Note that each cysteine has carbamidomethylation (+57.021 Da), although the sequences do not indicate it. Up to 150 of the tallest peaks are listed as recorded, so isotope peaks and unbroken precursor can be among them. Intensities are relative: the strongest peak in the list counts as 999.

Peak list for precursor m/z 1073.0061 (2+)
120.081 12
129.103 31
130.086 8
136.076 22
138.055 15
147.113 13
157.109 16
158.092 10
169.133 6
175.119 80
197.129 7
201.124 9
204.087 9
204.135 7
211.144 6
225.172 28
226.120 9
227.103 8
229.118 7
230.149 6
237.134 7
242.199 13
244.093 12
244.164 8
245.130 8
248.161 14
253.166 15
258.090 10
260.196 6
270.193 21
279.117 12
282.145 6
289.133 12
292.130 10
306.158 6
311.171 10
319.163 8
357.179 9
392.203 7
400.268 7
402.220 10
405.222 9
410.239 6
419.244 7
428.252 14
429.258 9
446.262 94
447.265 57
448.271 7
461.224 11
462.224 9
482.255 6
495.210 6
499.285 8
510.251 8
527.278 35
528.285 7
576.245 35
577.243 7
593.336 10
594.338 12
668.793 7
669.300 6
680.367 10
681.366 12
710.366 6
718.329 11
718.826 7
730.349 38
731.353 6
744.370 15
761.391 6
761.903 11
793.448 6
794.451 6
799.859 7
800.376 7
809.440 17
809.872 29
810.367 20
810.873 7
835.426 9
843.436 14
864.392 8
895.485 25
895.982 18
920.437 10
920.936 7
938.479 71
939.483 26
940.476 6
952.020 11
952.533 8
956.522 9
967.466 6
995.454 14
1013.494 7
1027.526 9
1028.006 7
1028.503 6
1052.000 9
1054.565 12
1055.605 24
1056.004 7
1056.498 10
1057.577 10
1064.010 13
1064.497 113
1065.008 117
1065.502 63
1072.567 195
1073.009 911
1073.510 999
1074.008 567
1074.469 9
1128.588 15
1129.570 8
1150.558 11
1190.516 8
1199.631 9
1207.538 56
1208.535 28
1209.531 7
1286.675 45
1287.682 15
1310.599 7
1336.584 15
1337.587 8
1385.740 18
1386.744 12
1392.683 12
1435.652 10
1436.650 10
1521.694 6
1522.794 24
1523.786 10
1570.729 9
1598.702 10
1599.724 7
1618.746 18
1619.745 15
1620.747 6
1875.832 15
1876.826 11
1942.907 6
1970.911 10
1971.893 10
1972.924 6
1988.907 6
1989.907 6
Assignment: RLPCPPNCPDEVYQLMR (99%)
Modifications: only the fixed ones | Monoisotopic mass: 2143.9965 Da | Error: +0.5 ppm | Bonds covered: 13 of 16 | Taxon: Homo sapiens | Observed mass: 2143.998 Da | Residues the ladder does not order: P3-C4, P6-N7, P9-D10
Peak identities:
- immonium Y, 136.076
- y1-H2O, 157.109
- y1-NH3, 158.092
- y1, 175.119
- int EV-CO, 201.124
- int LP, 211.144
- int EV, 229.118
- a2, 242.199
- b2-NH3, 253.166
- int PC, 258.090
- b2, 270.193
- y2-NH3, 289.133
- int YQ, 292.130
- y2, 306.158
- y3-NH3, 402.220
- y3, 419.244
- a4, 499.285
- b4-NH3, 510.251
- b4, 527.278
- b4 M+1, 528.285
- b11 2+, 668.793
- b11 2+ M+1, 669.300
- y5, 710.366
- b12 2+, 718.329
- b12 2+ M+1, 718.826
- b13 2+, 799.859
- y6, 809.440
- y13 2+, 809.872
- y13 2+ M+1, 810.367
- y13 2+ M+2, 810.873
- b7, 835.426
- b15 2+, 920.437
- b15 2+ M+1, 920.936
- y7, 938.479
- y7 M+1, 939.483
- a8, 967.466
- b8, 995.454
- parent-H2O 2+, 1064.010
- parent-NH3 2+, 1064.497
- parent-NH3 2+ M+1, 1065.008
- parent-NH3 2+ M+2, 1065.502
- parent 2+, 1073.009
- parent 2+ M+1, 1073.510
- parent 2+ M+2, 1074.008
- y9, 1150.558
- b10-NH3, 1190.516
- b10, 1207.538
- b10 M+1, 1208.535
- b10 M+2, 1209.531
- y10, 1310.599
- b11, 1336.584
- b11 M+1, 1337.587
- b12, 1435.652
- b12 M+1, 1436.650
- y12, 1521.694
- a13, 1570.729
- b13, 1598.702
- y13, 1618.746
- y13 M+1, 1619.745
- y13 M+2, 1620.747
- y15, 1875.832
- y15 M+1, 1876.826
- a16, 1942.907
- b16, 1970.911
- y16, 1988.907
- y16 M+1, 1989.907

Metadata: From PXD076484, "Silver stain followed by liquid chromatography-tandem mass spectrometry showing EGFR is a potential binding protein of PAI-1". Species of origin: Homo sapiens. Conditions of this sample: strain: Panc-1; material: pancreatic ductal adenocarcinoma cells; treatment: pull-down with bait Flag-PAI-1; extract: anti-Flag immunoprecipitate. Proteolysis was carried out with trypsin. Instrument: Q Exactive Plus (fragmentation by HCD).